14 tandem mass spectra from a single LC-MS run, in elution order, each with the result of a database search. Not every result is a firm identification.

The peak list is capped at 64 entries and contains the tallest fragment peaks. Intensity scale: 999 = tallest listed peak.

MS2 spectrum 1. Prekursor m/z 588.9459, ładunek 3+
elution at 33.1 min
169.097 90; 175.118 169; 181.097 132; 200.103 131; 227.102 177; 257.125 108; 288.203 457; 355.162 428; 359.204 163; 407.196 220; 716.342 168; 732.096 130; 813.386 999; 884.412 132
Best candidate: GAQAQAPEQAPQNDSPR (90%)
Modifications: none; Elemental formula: C71H113N25O28; Calculated monoisotopic mass: 1763.8187 Da; Mass error: -1.6 ppm; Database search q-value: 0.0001
Ion assignments: y7 = 813.386, int PEQ = 355.162, y7²⁺ = 407.196, int PE = 227.102, y1 = 175.118, y3 = 359.204, int AQ = 200.103, b3 = 257.125, int AP = 169.097

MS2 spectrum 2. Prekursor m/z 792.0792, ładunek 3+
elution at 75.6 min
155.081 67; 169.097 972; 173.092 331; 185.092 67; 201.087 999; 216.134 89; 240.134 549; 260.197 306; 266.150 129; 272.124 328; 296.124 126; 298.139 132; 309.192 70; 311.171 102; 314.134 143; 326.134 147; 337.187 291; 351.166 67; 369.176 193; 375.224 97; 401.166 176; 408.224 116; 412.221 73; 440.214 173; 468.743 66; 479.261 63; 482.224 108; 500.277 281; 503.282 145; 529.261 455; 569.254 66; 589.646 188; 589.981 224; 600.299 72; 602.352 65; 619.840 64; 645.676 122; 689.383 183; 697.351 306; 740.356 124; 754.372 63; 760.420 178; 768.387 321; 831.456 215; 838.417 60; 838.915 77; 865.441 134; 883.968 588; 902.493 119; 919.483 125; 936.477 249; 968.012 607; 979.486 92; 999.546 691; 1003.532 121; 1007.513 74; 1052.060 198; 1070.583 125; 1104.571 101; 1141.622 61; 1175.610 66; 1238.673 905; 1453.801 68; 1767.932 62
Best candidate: AEAPAPAPSESKPAAPAAASVQDIK (99%)
Modifications: none; Elemental formula: C103H168N28O36; Calculated monoisotopic mass: 2373.2176 Da; Mass error: -0.8 ppm; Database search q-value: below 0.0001
Ion assignments: b2 = 201.087, int AP = 169.097, y13 = 1238.673, y10 = 999.546, y20²⁺ = 968.012, y18²⁺ = 883.968, int APA = 240.134, int PSESK = 529.261, a2 = 173.092, b3 = 272.124, y2 = 260.197, int APAP = 337.187, y10²⁺ = 500.277, b21²⁺ = 936.477, y8 = 831.456, y22²⁺ = 1052.060, b4 = 369.176, y6 = 689.383, y7 = 760.420, int PSES = 401.166, b5 = 440.214, y4 = 503.282, int PSE = 314.134, int EAP = 298.139, int PAP = 266.150, int PSE-H2O = 296.124, y11 = 1070.583, y19²⁺ = 919.483, y21²⁺ = 1003.532, y9 = 902.493, int PAAPA = 408.224, int PAPSE = 482.224, int AAPA = 311.171, y3 = 375.224, int SK = 216.134, a5 = 412.221, y15 = 1453.801, int PS = 185.092, b4-H2O = 351.166, int PAPSES = 569.254, y5 = 602.352, y13²⁺ = 619.840, int PAAPAA = 479.261, y12 = 1141.622

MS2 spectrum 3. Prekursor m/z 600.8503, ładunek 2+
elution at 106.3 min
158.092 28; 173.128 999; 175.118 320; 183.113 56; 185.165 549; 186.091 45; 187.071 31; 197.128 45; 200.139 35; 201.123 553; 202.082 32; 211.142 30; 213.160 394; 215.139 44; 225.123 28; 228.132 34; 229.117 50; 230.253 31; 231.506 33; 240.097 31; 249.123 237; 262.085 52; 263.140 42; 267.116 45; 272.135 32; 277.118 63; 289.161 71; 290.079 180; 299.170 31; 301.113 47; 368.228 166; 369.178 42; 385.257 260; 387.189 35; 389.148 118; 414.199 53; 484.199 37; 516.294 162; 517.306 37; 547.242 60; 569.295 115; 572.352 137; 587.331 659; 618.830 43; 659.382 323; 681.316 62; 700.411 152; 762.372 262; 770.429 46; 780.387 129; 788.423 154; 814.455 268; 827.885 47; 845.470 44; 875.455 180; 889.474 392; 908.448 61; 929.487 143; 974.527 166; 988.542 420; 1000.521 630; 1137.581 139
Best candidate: LVVTESGILNR (99%)
Modifications: none; Elemental formula: C52H93N15O17; Calculated monoisotopic mass: 1199.6874 Da; Mass error: -1.1 ppm; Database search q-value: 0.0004
Ion assignments: a2 = 185.165, y9 = 988.542, b2 = 213.160, y8 = 889.474, y6 = 659.382, y1 = 175.118, y7 = 788.423, y5 = 572.352, y2 = 289.161, y2-NH3 = 272.135, y1-NH3 = 158.092
Probably mixed in: TVADNIAMPLR (2+), giving b2 = 201.123, y3 = 385.257, b4 = 387.189, y4 = 516.294, y5 = 587.331, y6 = 700.411, y7 = 814.455, y8 = 929.487, y9 = 1000.521

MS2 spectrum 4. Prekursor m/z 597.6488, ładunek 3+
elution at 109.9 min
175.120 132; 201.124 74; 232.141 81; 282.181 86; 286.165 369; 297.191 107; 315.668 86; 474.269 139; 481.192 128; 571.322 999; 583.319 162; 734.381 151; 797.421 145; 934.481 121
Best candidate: VSLKLEDGSQYPLEGR (90%)
Modifications: none; Elemental formula: C78H127N21O27; Calculated monoisotopic mass: 1789.9210 Da; Mass error: +2.0 ppm; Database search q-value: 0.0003
Ion assignments: y5 = 571.322, y5²⁺ = 286.165, y6 = 734.381, y4 = 474.269, y1 = 175.120, b3-H2O = 282.181, y2 = 232.141, int SL = 201.124

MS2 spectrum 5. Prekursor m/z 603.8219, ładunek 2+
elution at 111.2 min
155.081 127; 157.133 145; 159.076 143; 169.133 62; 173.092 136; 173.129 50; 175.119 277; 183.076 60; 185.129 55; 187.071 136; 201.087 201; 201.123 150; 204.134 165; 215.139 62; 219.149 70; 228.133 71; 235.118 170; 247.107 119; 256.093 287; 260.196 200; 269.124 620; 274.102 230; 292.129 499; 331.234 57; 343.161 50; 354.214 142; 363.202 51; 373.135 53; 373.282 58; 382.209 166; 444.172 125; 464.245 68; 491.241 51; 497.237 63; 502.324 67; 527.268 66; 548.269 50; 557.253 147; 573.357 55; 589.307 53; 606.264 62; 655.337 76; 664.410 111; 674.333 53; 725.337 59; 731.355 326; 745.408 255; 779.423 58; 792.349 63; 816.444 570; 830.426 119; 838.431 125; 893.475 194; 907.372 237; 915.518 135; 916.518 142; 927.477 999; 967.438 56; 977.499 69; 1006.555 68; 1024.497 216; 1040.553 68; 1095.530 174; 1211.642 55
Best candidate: SGFVAGDAEILK (99%)
Modifications: none; Elemental formula: C54H87N13O18; Calculated monoisotopic mass: 1205.6292 Da; Mass error: +0.0 ppm; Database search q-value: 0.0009
Ion assignments: y8 = 816.444, b3 = 292.129, y7 = 745.408, y2 = 260.196, y9 13C = 916.518, y9 = 915.518, y4 = 502.324, y3 = 373.282, y5 = 573.357
Probably mixed in: ASDLNPGNLPVGFSQHR (3+), giving b2 = 159.076, y1 = 175.119, b3 = 274.102, y4 = 527.268, y5 = 674.333, y6 = 731.355, y7 = 830.426, y8 = 927.477

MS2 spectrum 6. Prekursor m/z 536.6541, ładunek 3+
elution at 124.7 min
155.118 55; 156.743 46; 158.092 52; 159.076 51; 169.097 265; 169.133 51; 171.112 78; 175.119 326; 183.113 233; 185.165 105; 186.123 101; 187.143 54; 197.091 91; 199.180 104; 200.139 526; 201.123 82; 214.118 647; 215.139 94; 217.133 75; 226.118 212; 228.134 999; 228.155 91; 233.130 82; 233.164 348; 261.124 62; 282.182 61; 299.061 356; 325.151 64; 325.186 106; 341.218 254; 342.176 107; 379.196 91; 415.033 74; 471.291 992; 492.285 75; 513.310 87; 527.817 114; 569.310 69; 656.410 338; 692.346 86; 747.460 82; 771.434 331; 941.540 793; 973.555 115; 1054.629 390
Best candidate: VNLNIIGLDGKPQVK (90%)
Modifications: none; Elemental formula: C72H126N20O21; Calculated monoisotopic mass: 1606.9406 Da; Mass error: -0.1 ppm; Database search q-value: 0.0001
Ion assignments: int NL = 228.134, y4 = 471.291, y9 = 941.540, b2 = 214.118, int NL-CO = 200.139, y10 = 1054.629, y6 = 656.410, y7 = 771.434, int LNI = 341.218, int PQ = 226.118, y10²⁺ = 527.817, int NLN = 342.176, int PQV = 325.186, a2 = 186.123, b2-NH3 = 197.091, int IG = 171.112

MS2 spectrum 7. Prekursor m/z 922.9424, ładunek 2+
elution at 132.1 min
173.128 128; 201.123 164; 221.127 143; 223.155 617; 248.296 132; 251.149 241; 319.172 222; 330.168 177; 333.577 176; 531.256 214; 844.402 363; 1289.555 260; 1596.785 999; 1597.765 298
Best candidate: SLELLIDGSEEQPDGSR (90%)
Modifications: none; Elemental formula: C76H125N21O32; Calculated monoisotopic mass: 1843.8800 Da; Mass error: -5.3 ppm; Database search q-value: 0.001
Ion assignments: y12 = 1289.555, y3 = 319.172, y5 = 531.256, b3 = 330.168, b2 = 201.123, a2 = 173.128

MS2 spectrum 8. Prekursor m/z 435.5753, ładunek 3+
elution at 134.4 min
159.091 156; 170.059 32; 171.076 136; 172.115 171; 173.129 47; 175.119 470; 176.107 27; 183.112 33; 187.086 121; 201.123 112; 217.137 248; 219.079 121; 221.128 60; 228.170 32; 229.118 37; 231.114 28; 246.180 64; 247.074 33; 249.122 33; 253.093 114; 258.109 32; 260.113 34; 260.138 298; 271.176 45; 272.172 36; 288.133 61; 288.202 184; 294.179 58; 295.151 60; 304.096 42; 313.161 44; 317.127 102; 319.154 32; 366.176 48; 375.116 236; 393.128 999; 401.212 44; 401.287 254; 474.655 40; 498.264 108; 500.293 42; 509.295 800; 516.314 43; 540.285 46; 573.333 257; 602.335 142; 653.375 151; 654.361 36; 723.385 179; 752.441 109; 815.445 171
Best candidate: TWFTVLRPER (90%)
Modifications: none; Elemental formula: C61H93N17O15; Calculated monoisotopic mass: 1303.7037 Da; Mass error: +0.3 ppm; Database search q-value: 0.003
Ion assignments: y8²⁺ = 509.295, y1 = 175.119, a2 = 260.138, immonium W = 159.091, y5-NH3 = 653.375, y9²⁺ = 602.335, y6-NH3 = 752.441, b2 = 288.133, y4-NH3 = 540.285, y3 = 401.212, y8-H2O²⁺ = 500.293

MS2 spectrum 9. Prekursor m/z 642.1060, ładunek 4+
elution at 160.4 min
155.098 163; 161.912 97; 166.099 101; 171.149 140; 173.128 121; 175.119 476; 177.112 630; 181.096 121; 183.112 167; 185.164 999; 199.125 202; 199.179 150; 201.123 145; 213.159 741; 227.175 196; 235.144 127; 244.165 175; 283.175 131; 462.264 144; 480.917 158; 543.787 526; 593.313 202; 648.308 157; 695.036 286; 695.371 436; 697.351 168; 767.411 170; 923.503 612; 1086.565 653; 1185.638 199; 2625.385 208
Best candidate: VLISAPGKDVEATVVYGVNHEVLR (90%)
Modifications: none; Elemental formula: C115H189N31O35; Calculated monoisotopic mass: 2564.3962 Da; Mass error: -0.5 ppm; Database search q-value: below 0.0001
Ion assignments: a2 = 185.164, b2 = 213.159, y9 = 1086.565, y8 = 923.503, y9²⁺ = 543.787, y1 = 175.119, y10 = 1185.638, int LI = 227.175, y6 = 767.411, int IS-H2O = 183.112, int LI-CO = 199.179, int IS = 201.123, int PGK = 283.175, int IS-CO = 173.128

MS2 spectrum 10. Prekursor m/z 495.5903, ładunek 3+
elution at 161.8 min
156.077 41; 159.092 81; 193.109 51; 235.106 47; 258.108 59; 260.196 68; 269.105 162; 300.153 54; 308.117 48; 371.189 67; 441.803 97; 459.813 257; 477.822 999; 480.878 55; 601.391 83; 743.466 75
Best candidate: HMGWTEAADLIIK (90%)
Modifications: none; Elemental formula: C67H105N17O19S; Calculated monoisotopic mass: 1483.7493 Da; Mass error: -0.2 ppm; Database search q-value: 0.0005
Ion assignments: b2 = 269.105, y5 = 601.391, immonium W = 159.092, y7 = 743.466, y2 = 260.196, int AAD = 258.108, int ADL = 300.153, b3-H2O = 308.117

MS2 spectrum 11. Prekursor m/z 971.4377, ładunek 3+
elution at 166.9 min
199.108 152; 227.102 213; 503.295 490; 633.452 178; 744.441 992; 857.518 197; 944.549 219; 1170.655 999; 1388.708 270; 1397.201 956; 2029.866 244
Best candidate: QKVWC(cam)FMGDGEC(cam)DEPESLGAISLAGR (60%)
Ion assignments: y12 = 1170.655, y8 = 744.441, y5 = 503.295, y10 = 944.549, int EP = 227.102, y9 = 857.518, int EP-CO = 199.108

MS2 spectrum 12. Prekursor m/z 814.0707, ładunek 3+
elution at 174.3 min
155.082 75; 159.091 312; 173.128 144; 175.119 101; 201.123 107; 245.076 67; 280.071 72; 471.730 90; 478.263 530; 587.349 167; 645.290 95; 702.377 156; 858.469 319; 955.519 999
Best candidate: TVWSAGQGAGNIDDLPGVDELVAR (90%)
Modifications: none; Elemental formula: C105H166N30O37; Calculated monoisotopic mass: 2439.2030 Da; Mass error: -5.2 ppm; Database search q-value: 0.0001
Ion assignments: y9 = 955.519, y9²⁺ = 478.263, y8 = 858.469, immonium W = 159.091, y5 = 587.349, y6 = 702.377, a2 = 173.128, b2 = 201.123, y1 = 175.119, int PG = 155.082, int DE = 245.076

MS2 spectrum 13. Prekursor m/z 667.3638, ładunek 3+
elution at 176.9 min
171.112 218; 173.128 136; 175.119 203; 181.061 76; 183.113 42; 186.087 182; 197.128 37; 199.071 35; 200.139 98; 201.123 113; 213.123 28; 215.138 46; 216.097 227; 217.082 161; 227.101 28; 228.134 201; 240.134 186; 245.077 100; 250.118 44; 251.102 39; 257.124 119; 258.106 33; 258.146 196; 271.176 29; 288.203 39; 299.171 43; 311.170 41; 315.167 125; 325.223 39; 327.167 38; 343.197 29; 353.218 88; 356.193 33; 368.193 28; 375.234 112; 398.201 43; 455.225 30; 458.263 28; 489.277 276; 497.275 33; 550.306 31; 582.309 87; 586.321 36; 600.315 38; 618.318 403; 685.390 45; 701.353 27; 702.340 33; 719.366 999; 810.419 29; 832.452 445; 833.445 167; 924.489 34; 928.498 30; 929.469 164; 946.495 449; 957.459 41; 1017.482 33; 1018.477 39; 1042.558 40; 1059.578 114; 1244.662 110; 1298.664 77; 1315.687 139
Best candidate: GLSLSQVAGQLNLTENSLR (99%)
Modifications: none; Elemental formula: C84H146N26O30; Calculated monoisotopic mass: 1999.0698 Da; Mass error: -0.1 ppm; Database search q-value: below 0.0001
Ion assignments: y6 = 719.366, y8 = 946.495, y7 = 832.452, y5 = 618.318, y4 = 489.277, int SQ = 216.097, b2 = 171.112, y1 = 175.119, int QV = 228.134, b3 = 258.146, b3-H2O = 240.134, int GQ = 186.087, y8-NH3 = 929.469, y12 = 1315.687, int LS-CO = 173.128, int SQV = 315.167, int AGQ = 257.124, y9 = 1059.578, int LS = 201.123, y3 = 375.234, y11 = 1244.662, int QV-CO = 200.139, b4-H2O = 353.218, y12-NH3 = 1298.664, int LT = 215.138, b7 = 685.390, int QVA = 299.171, int LS-H2O = 183.113, y9-NH3 = 1042.558, y2 = 288.203, y5-H2O = 600.315, int LT-H2O = 197.128, b6 = 586.321, b10-NH3 = 924.489, y6-NH3 = 702.340, int QLN = 356.193, y2-NH3 = 271.176, b5 = 458.263, y6-H2O = 701.353

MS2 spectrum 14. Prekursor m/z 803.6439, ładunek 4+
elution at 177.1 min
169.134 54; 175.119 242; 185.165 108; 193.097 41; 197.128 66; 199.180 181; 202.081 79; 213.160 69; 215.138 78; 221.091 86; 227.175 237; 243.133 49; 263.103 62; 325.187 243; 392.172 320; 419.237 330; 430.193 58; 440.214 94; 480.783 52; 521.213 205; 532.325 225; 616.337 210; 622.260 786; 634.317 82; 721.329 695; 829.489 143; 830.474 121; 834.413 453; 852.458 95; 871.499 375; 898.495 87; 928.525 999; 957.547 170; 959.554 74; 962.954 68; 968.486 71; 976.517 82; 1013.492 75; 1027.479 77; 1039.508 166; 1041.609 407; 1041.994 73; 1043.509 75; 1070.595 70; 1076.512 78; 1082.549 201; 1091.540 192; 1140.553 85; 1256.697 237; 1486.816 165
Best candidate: AGVPVQDIEM(ox)WQFHPTGIAGAGVLVTEGC(cam)R (60%)
Ion assignments: y5 = 622.260, y6 = 721.329, y7 = 834.413, y3 = 392.172, b4 = 325.187, y1 = 175.119, y4 = 521.213, int PVQD = 440.214

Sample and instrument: The sample was obtained from Pseudomonas aeruginosa PAO1. Recorded for this sample: material: cells; medium: M9 minimal medium; time: 16 h (mid-log phase). Protease used: trypsin. Acquired on Q Exactive.